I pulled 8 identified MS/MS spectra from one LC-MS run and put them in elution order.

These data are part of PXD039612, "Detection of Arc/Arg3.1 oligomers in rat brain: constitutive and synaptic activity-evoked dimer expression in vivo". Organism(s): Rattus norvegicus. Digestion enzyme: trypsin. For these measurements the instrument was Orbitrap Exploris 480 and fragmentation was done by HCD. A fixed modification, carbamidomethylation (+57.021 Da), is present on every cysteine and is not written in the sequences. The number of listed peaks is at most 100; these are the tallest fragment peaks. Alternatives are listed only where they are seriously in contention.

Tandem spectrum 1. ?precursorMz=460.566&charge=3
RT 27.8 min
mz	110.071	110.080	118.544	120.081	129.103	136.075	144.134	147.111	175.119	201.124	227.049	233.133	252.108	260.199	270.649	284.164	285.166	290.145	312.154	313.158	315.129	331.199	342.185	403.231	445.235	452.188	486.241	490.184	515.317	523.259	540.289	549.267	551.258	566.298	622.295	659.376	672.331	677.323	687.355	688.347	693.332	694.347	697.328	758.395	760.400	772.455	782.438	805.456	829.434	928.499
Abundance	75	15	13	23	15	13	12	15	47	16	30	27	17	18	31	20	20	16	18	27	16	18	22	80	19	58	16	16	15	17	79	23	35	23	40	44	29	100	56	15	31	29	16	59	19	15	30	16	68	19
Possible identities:
  HNAEVAAFHLDR - 99%
Calculated monoisotopic mass: 1378.6742 Da
Cleavages seen: 9 of 11
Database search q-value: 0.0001
Protein match: FAM20 C-terminal domain-containing protein (Fam20b, A6ID16)
Species: Rattus norvegicus
Assigned peaks: 110.07 = immonium H, 120.08 = immonium F, 175.12 = y1, 252.11 = b2, 270.65 = y4++, 290.15 = y2, 315.13 = NAE internal, 403.23 = y3, 452.19 = b4, 523.26 = y4-NH3, 540.29 = y4, 551.26 = b5, 622.30 = b6, 687.36 = y5, 693.33 = b7, 758.40 = y6, 829.43 = y7, 928.50 = y8

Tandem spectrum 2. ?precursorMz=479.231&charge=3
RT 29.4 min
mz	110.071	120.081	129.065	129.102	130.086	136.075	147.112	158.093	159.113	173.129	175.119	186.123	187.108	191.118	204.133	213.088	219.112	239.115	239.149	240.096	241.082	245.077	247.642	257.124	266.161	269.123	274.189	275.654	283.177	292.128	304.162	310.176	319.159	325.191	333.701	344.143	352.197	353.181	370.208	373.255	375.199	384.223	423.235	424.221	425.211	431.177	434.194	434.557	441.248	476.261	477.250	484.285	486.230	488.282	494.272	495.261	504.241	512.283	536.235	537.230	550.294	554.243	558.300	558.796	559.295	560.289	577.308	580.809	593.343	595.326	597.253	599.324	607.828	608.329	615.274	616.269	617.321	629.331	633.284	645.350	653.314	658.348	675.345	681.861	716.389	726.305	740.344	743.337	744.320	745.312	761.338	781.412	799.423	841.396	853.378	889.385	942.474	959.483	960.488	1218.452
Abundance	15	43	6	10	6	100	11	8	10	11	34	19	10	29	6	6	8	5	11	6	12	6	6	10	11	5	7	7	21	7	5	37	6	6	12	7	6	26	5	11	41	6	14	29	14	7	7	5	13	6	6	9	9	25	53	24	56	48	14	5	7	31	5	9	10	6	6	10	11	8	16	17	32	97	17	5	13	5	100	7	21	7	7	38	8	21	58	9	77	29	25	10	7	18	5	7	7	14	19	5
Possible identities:
  QQLAAYQEEAER - 99%
Calculated monoisotopic mass: 1434.6739 Da
Cleavages seen: 10 of 11
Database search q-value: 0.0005
Protein match: Homer protein homolog 1 (Homer1, Q9Z214)
Species: Rattus norvegicus
Assigned peaks: 136.08 = immonium Y, 158.09 = y1-NH3, 175.12 = y1, 239.12 = b2-H2O, 240.10 = b2-NH3, 257.12 = b2, 292.13 = YQ internal, 304.16 = y2, 352.20 = b3-H2O, 353.18 = b3-NH3, 370.21 = b3, 375.20 = y3, 384.22 = QLAA internal, 423.24 = b4-H2O, 424.22 = b4-NH3, 441.25 = b4, 484.29 = a5, 486.23 = y4-H2O, 494.27 = b5-H2O, 495.26 = b5-NH3, 504.24 = y4, 512.28 = b5, 615.27 = y5-H2O, 633.28 = y5, 675.35 = b6, 743.34 = y6-H2O, 744.32 = y6-NH3, 761.34 = y6
Probable co-eluting peptide: HKLDVTSVEDYK (3+), giving 147.11 = y1, 266.16 = b2, 310.18 = y2, 554.24 = y4, 593.34 = b5, 653.31 = y5, 740.34 = y6, 841.40 = y7

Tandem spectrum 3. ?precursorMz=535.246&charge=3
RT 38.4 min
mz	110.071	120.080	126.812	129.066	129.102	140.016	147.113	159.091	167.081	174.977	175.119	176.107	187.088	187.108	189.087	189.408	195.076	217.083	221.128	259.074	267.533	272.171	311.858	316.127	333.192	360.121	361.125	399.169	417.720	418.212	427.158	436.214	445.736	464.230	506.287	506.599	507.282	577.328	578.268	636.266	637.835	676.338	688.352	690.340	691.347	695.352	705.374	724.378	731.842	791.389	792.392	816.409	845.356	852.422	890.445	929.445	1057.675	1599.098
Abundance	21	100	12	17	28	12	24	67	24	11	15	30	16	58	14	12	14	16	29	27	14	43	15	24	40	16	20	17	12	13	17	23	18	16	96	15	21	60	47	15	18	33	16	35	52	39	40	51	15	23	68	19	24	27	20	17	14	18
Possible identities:
  [-17.0265]-QEWESAGQQAPHPR - 99%
Calculated monoisotopic mass: 1602.7175 Da
Cleavages seen: 7 of 13
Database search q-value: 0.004
Protein match: Drebrin-like protein (Dbnl, Q9JHL4)
Species: Rattus norvegicus
Assigned peaks: 110.07 = immonium H, 159.09 = immonium W, 175.12 = y1, 272.17 = y2, 399.17 = a3, 427.16 = b3, 445.74 = y8++, 506.29 = y4, 577.33 = y5, 688.35 = y6-NH3, 705.37 = y6, 816.41 = y7-NH3, 890.45 = y8

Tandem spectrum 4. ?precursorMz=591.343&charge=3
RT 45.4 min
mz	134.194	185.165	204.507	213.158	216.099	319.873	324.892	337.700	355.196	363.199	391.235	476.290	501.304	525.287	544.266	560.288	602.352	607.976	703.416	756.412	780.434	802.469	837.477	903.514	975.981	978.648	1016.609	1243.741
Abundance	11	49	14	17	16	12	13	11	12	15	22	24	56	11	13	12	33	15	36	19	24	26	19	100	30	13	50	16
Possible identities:
  VISQTNLITTVTPEKK - 90%
Calculated monoisotopic mass: 1771.0091 Da
Cleavages seen: 7 of 15
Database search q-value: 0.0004
Assigned peaks: 185.17 = a2, 213.16 = b2, 216.10 = SQ internal, 355.20 = PEK internal, 501.30 = y4, 602.35 = y5, 756.41 = b7, 780.43 = y14++, 802.47 = y7, 903.51 = y8, 1016.61 = y9, 1243.74 = y11

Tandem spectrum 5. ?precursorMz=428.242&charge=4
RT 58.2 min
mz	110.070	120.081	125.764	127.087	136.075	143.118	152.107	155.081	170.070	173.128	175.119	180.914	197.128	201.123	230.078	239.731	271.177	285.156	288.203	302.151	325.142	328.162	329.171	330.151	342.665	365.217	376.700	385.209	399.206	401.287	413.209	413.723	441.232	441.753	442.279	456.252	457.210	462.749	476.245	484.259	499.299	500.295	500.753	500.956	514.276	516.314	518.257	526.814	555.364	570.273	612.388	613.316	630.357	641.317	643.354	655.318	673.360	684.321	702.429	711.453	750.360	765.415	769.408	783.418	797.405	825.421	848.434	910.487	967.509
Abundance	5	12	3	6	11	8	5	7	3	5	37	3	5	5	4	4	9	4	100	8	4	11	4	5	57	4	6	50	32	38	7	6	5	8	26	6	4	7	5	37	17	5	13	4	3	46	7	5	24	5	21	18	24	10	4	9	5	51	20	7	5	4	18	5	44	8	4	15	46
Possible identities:
  FRHENIIGINDIIR - 99%
Calculated monoisotopic mass: 1708.9373 Da
Cleavages seen: 11 of 13
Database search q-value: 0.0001
Protein match: Mitogen-activated protein kinase 1 (Mapk1, P63086)
Species: Rattus norvegicus
Assigned peaks: 110.07 = immonium H, 120.08 = immonium F, 175.12 = y1, 230.08 = ND internal, 271.18 = y2-NH3, 285.16 = GIN internal, 288.20 = y2, 342.67 = b5++, 399.21 = b6++, 401.29 = y3, 441.23 = b3, 484.26 = b8++, 516.31 = y4, 570.27 = b4, 630.36 = y5, 684.32 = b5, 769.41 = a6, 797.41 = b6, 910.49 = b7, 967.51 = b8

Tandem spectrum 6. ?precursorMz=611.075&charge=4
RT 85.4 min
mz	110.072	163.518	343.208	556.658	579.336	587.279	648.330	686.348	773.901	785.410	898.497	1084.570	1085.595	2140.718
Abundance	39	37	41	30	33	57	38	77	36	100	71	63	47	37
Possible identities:
  M[+15.9949]ANTLLHVPNLHWLVVEDAPR - 90%
Calculated monoisotopic mass: 2440.2685 Da
Cleavages seen: 6 of 20
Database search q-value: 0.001
Protein match: Galactosylgalactosylxylosylprotein 3-beta-glucuronosyltransferase 1 (B3gat1, O35789)
Species: Rattus norvegicus
Assigned peaks: 110.07 = immonium H, 343.21 = y3, 587.28 = y5, 686.35 = y6, 785.41 = y7, 898.50 = y8, 1084.57 = y9

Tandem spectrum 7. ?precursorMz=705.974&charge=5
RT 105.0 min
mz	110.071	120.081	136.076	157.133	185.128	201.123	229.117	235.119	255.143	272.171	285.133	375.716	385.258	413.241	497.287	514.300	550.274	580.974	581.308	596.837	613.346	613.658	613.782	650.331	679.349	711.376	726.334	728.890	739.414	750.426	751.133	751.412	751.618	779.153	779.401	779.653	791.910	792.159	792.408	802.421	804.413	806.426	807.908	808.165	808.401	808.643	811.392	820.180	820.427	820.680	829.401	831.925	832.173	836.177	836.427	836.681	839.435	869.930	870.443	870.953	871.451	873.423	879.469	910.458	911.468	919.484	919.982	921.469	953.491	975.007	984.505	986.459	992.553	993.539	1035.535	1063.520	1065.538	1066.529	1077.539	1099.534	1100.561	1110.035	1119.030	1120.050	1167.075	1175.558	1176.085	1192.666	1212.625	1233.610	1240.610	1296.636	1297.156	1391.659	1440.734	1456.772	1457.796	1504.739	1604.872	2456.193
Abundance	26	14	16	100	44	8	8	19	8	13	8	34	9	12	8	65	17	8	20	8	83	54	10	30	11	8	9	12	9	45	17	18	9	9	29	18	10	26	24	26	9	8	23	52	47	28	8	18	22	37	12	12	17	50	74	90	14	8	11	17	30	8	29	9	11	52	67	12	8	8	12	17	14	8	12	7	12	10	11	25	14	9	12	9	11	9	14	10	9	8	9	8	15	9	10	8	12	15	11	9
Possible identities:
  AILDIERPDLM[+15.9949]IYEPHFTYSLLEHVELPR - 90%
Calculated monoisotopic mass: 3524.8014 Da
Cleavages seen: 14 of 28
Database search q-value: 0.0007
Assigned peaks: 110.07 = immonium H, 120.08 = immonium F, 136.08 = immonium Y, 157.13 = a2, 185.13 = b2, 255.14 = y2-NH3, 272.17 = y2, 375.72 = y6++, 385.26 = y3, 413.24 = b4, 514.30 = y4, 580.97 = y14+++, 596.84 = y10++, 728.89 = y12++, 750.43 = y6, 802.42 = y13++, 836.43 = b14-NH3++, 870.95 = y14++, 871.45 = y14++ isotope, 879.47 = y7, 919.48 = y15++, 919.98 = y15++ isotope, 975.01 = y16-H2O++, 992.55 = y8, 1035.54 = b17++, 1065.54 = y17++, 1077.54 = b18-NH3++, 1192.67 = y10, 1456.77 = y12

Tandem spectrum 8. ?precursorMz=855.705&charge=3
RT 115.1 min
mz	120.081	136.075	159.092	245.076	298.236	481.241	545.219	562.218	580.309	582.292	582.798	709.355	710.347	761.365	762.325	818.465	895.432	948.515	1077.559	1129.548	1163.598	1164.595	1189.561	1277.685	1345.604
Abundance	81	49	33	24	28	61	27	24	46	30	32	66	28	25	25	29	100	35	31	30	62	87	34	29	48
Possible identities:
  [+42.0106]-SGPYDEASEEITDSFWEVGNYK - 90%
Calculated monoisotopic mass: 2564.0867 Da
Cleavages seen: 7 of 21
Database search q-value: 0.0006
Protein match: Protein kinase C and casein kinase substrate in neurons protein 1 (Pacsin1, Q9Z0W5)
Species: Rattus norvegicus
Assigned peaks: 120.08 = immonium F, 136.08 = immonium Y, 159.09 = immonium W, 245.08 = DE internal, 481.24 = y4, 562.22 = b5, 580.31 = y5, 709.36 = y6, 895.43 = y7, 1129.55 = y9, 1345.60 = y11